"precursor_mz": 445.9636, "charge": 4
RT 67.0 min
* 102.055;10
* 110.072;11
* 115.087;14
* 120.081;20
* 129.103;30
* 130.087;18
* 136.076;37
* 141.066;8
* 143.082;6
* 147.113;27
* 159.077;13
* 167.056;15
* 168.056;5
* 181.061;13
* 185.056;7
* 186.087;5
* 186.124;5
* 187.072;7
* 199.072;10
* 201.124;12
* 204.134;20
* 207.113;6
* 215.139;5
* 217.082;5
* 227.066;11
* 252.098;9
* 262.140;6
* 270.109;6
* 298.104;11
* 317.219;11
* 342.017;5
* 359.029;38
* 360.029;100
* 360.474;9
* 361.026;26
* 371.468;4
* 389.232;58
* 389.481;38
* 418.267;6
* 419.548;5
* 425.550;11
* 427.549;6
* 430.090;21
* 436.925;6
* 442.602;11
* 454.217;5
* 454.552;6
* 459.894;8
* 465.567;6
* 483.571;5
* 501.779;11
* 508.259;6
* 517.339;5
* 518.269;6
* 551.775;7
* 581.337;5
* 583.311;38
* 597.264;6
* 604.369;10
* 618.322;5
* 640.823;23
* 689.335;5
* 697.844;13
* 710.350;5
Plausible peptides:
* EDAANN[+0.9840]YARGHYTIGK - strong
PTMs: deamidation on N6 | Chemical formula: C76H113N23O27 | Monoisotopic mass: 1779.8176 Da | Mass error: +4.3 ppm | Intensity explained: 36%
Identified fragments:
102.055	a1
110.072	immonium H
129.103	y1-H2O
130.087	y1-NH3
136.076	immonium Y
147.113	y1
186.124	y2-H2O
201.124	y4-NH3^2
204.134	y2
217.082	a2
227.066	b2-H2O
298.104	b3-H2O
317.219	y3
418.267	y4
427.549	y11^3
465.567	y12^3
501.779	y9^2
583.311	y10^2
640.823	y11^2
689.335	y12-NH3^2
697.844	y12^2

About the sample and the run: This sample is of Homo sapiens origin. The sample: method: Q Exactive, LC-MS/MS. Digestion was done with trypsin. How were the ions fragmented? By HCD.